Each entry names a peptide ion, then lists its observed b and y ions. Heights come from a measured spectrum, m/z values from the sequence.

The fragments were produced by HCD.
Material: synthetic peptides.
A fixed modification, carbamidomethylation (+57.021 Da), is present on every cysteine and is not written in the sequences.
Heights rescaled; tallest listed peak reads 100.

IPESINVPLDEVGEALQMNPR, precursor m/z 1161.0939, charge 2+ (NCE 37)
175.119   4 "y1"
211.144   12 "b2"
272.172   14 "y2"
340.187   8 "b3"
386.215   3 "y3"
427.219   25 "b4"
517.255   7 "y4"
540.303   6 "b5"
622.309   5 "y11²⁺"
645.314   10 "y5"
654.346   17 "b6"
753.414   6 "b7"
758.398   5 "y6"
829.435   17 "y7"
1015.499   19 "y9"
1114.567   14 "y10"
1243.610   32 "y11"
1358.637   8 "y12"
1471.721   5 "y13"
1568.774   100 "y14"
1667.842   7 "y15"
1781.885   9 "y16"

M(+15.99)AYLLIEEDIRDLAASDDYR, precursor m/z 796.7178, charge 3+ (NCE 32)
175.119   12 "y1"
219.080   41 "b2"
338.182   87 "y2"
382.143   61 "b3"
453.209   16 "y3"
495.227   13 "b4"
591.281   4 "y10²⁺"
608.311   8 "b5"
647.823   58 "y11²⁺"
705.336   4 "y12²⁺"
726.305   7 "y6"
769.858   14 "y13²⁺"
834.379   39 "y14²⁺"
890.921   75 "y15²⁺"
910.427   8 "y8"
947.463   100 "y16²⁺"
1004.005   74 "y17²⁺"
1025.453   6 "y9"
1085.537   58 "y18²⁺"
1121.055   10 "y19²⁺"

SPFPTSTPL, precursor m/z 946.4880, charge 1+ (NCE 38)
185.092   57 "b2"
229.155   100 "y2"
330.202   11 "y3"
332.160   42 "b3"
429.213   11 "b4"
530.261   7 "b5"
615.335   9 "y6"
617.293   2 "b6"

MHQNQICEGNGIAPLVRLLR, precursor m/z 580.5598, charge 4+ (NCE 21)
320.137   29 "b5²⁺"
376.679   21 "b6²⁺"
433.800   8 "y7²⁺"
456.694   21 "b7²⁺"
469.319   33 "y8²⁺"
521.216   12 "b8²⁺"
523.296   33 "y14³⁺"
525.861   25 "y9²⁺"
549.726   12 "b9²⁺"
554.372   62 "y10²⁺"
560.991   8 "y15³⁺"
606.748   12 "b10²⁺"
611.393   54 "y11²⁺"
635.259   12 "b11²⁺"
639.267   58 "b5"
639.904   88 "y12²⁺"
704.425   79 "y13²⁺"
752.351   42 "b6"
784.440   100 "y14²⁺"
912.381   8 "b7"
1041.424   4 "b8"

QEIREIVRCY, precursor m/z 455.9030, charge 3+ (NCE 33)
182.081   37 "y1"
258.108   4 "b2"
342.112   13 "y2"
498.213   23 "y3"
498.258   32 "y7²⁺"
554.800   78 "y8²⁺"
592.814   2 "b9²⁺"
597.281   100 "y4"
619.322   37 "y9²⁺"
656.336   11 "b5"
710.365   20 "y5"
839.408   12 "y6"

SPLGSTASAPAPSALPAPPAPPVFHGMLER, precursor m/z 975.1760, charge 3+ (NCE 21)
591.808   20 "y10²⁺"
724.379   100 "y13²⁺"
772.384   20 "b9"
808.424   50 "y15²⁺"
940.473   10 "b11"
1076.572   50 "y21²⁺"
1155.607   20 "y23²⁺"
1195.595   10 "b14"
1308.679   20 "b15"
1313.676   10 "y27²⁺"
1447.751   20 "y13"
1476.769   20 "b17"

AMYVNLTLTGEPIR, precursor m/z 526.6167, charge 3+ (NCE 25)
175.119   12 "y1"
193.132   7 "y3²⁺"
203.085   100 "b2"
366.148   32 "b3"
385.256   32 "y3"
465.217   10 "b4"
514.298   7 "y4"
571.320   20 "y5"
579.260   5 "b5"
672.367   24 "y6"
688.383   5 "y12²⁺"
692.344   7 "b6"
785.452   27 "y7"
886.499   24 "y8"
999.583   10 "y9"
1113.626   12 "y10"

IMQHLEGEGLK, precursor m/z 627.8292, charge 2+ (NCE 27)
147.113   27 "y1"
245.132   25 "b2"
260.197   6 "y2"
317.218   24 "y3"
373.190   21 "b3"
441.738   34 "y8²⁺"
446.261   3 "y4"
498.234   4 "b9²⁺"
503.282   27 "y5"
505.767   50 "y9²⁺"
510.249   20 "b4"
571.287   100 "y10²⁺"
623.333   23 "b5"
632.325   41 "y6"
745.409   53 "y7"
752.376   14 "b6"
809.397   3 "b7"
882.468   78 "y8"
938.440   12 "b8"
995.461   19 "b9"
1010.527   42 "y9"
1108.546   15 "b10"
1141.567   8 "y10"

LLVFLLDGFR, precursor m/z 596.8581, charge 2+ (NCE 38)
175.119   17 "y1"
227.175   98 "b2"
322.187   2 "y2"
326.244   13 "b3"
379.209   100 "y3"
473.312   4 "b4"
494.236   17 "y4"
607.320   39 "y5"
720.404   44 "y6"
867.472   73 "y7"
966.541   54 "y8"
1079.625   5 "y9"